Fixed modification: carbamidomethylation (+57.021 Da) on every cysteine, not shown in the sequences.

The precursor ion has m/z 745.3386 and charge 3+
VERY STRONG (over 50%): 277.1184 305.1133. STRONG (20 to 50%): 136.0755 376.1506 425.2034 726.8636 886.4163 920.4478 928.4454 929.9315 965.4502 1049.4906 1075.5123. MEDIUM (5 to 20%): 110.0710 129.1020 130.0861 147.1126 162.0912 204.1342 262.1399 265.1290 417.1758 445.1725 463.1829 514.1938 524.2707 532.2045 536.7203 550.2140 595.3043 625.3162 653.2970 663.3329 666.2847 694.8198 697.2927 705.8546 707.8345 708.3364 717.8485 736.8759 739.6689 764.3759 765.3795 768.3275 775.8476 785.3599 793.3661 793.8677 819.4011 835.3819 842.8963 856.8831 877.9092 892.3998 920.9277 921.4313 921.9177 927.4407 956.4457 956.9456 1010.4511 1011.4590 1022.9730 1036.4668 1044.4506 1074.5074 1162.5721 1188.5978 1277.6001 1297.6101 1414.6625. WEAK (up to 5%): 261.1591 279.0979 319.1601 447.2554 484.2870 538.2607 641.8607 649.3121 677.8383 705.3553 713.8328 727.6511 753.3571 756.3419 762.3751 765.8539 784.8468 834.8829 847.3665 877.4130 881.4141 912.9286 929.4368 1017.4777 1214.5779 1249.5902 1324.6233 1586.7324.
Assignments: 147.1126 -> y1, 262.1399 -> y2, 425.2034 -> y3, 524.2707 -> y4, 625.3162 -> y5, 762.3751 -> y6, 819.4011 -> y7, 920.4478 -> y8, 1049.4906 -> y9, 1162.5721 -> y10, 1277.6001 -> y11, 1414.6625 -> y12, 707.8345 -> y12++, 793.3661 -> y14++, 842.8963 -> y15++, 886.4163 -> y16++, 929.9315 -> y17++, 965.4502 -> y18++, 1022.9730 -> y19++, 305.1133 -> b2, 376.1506 -> b3, 463.1829 -> b4, 550.2140 -> b5, 536.7203 -> b10++, 1044.4506 -> b19++, 129.1020 -> y1-H2O, 130.0861 -> y1-NH3, 756.3419 -> y13-NH3++, 784.8468 -> y14-NH3++, 877.4130 -> y16-H2O++, 877.9092 -> y16-NH3++, 920.9277 -> y17-H2O++, 956.4457 -> y18-H2O++, 956.9456 -> y18-NH3++, 445.1725 -> b4-H2O, 532.2045 -> b5-H2O, 847.3665 -> b16-NH3++, 162.0912 -> a1, 277.1184 -> a2, 739.6689 -> prec-NH3+++, 279.0979 -> int. YD, 110.0710 -> imm H, 136.0755 -> imm Y, 708.3364 -> y12++ 13C, 793.8677 -> y14++ 13C
Call: [Delta:H(2)C(2)]-YDASSVGNHDIETGHTVYDK (confidence 85%); or other (confidence 15%)
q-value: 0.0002
Precursor neutral mass: 2232.994 Da
Order not shown by the fragments: G7-N8

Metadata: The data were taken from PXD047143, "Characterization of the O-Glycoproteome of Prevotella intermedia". Derived from Prevotella intermedia ATCC 25611 = DSM 20706. Conditions of this sample: strain: ATCC 25611. The protease here was trypsin. The spectra were recorded on Orbitrap Fusion Lumos.